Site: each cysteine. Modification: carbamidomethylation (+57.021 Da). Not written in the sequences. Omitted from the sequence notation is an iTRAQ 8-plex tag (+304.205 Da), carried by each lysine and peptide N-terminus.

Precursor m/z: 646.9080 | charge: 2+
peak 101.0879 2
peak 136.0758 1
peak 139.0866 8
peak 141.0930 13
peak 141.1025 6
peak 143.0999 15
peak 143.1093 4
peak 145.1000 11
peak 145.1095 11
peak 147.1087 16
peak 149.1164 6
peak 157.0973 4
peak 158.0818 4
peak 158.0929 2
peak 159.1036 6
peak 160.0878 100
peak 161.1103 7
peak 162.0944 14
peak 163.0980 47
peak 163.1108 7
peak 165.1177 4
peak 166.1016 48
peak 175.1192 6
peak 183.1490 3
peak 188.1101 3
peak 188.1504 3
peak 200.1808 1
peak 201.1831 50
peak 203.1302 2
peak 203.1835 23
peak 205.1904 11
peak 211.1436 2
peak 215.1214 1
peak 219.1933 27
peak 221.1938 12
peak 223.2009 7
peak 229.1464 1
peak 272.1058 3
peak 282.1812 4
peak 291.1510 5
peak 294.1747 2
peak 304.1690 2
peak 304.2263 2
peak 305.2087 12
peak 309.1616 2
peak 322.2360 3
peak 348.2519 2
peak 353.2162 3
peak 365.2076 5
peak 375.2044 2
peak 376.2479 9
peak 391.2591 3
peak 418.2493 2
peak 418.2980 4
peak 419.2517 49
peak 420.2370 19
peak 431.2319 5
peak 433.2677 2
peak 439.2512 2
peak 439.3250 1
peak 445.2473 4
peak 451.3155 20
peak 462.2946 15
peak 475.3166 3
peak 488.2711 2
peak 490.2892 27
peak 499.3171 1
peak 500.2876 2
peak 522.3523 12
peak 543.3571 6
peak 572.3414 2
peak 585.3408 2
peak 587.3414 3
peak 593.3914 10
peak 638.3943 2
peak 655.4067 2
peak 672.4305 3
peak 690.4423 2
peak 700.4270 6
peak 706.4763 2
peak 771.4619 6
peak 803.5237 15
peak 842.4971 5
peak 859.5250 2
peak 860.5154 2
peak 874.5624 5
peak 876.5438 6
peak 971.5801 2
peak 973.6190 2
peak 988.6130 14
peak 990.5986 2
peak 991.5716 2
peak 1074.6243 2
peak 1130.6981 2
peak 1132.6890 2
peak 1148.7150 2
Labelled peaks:
m/z 282.1812: int(API)
m/z 305.2087: cleaved tag
m/z 353.2162: int(APIA)
m/z 391.2591: a1
m/z 419.2517: b1
m/z 451.3155: y1
m/z 462.2946: a2
m/z 490.2892: b2
m/z 522.3523: y2
m/z 587.3414: b3
m/z 593.3914: y3
m/z 638.3943: prec-17^2+
m/z 672.4305: a4
m/z 700.4270: b4
m/z 706.4763: y4
m/z 771.4619: b5
m/z 803.5237: y5
m/z 842.4971: b6
m/z 874.5624: y6
Best hit: NAPIAAK
How sure: confident
Other contenders: none close
Modifications: only the fixed ones | Calculated mass: 1291.8073 Da | Backbone bonds with an ion: 6 of 6 | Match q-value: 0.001 | Taxon: Microcystis aeruginosa | Neutral mass: 1291.801 Da | Stretches of unproven order: none

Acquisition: Sample species: Microcystis aeruginosa. The study asks how phosphorus limitation changes the proteome of the bloom-forming cyanobacterium Microcystis aeruginosa FACHB-905 and its microcystin production. Cultures were grown for 7 days at 5.4, 0.054 or 0 mg/L phosphorus, and biological replicates were combined in one 8-plex iTRAQ experiment. The runs are the 15 SCX fractions of that single labelled mixture. Experimental condition: strain: FACHB-905; material: cells; medium: BG-11 with varied phosphorus; time: 7 days; mixed conditions: phosphorus 5.4 mg/L (2 replicates), 0.054 mg/L (3 replicates), 0 mg/L (3 replicates); fraction: SCX fraction 7. Protease: trypsin. The peptide ions were fragmented by HCD; the mass spectrometer was Q Exactive HF.